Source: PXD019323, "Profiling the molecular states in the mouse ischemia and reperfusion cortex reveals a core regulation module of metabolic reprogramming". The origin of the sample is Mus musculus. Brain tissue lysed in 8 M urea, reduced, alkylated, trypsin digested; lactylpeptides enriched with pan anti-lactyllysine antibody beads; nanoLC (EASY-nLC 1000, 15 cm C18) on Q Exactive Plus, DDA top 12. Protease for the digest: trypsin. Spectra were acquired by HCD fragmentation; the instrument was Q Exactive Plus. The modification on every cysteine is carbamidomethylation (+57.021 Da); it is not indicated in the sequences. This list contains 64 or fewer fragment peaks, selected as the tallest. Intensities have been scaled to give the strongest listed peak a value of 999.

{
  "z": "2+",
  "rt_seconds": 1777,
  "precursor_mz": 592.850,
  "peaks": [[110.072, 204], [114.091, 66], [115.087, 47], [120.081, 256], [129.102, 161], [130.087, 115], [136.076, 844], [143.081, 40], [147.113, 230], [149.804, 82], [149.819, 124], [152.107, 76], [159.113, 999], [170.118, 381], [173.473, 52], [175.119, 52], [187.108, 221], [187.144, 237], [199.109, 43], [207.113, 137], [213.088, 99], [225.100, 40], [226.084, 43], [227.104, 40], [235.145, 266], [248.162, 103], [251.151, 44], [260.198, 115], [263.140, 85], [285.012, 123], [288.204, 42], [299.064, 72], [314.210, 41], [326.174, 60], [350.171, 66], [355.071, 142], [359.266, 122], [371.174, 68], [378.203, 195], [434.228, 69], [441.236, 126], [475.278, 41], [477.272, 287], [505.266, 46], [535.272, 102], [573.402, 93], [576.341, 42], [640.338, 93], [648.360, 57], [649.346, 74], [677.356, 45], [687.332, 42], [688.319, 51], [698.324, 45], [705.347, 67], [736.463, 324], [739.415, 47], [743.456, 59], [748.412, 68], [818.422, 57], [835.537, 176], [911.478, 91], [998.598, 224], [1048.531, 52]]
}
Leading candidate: SVYVYK[+86.0368]VLK
How sure: 0.90
Also possible: none
Elemental formula: C58H93N11O15
Theoretical neutral mass: 1183.6853 Da
Precursor neutral mass: 1183.685 Da
Peptide ends: one end was not made by the enzyme
Stretches of unproven order: S1-V2
Marked peaks: {"y1": 147.113, "y2": 260.198, "y3": 359.266, "y4": 573.402, "y5": 736.463, "y6": 835.537, "y7": 998.598, "b2": 187.108, "b3": 350.171, "y1-18": 129.102, "y1-17": 130.087, "a2": 159.113, "int VY-28": 235.145, "int VY": 263.140, "int K[+86.0368]V": 314.210, "int YK[+86.0368]": 378.203, "int VYK[+86.0368]": 477.272, "int VYK[+86.0368]V": 576.341, "int YVYK[+86.0368]": 640.338, "imm(Y)": 136.076}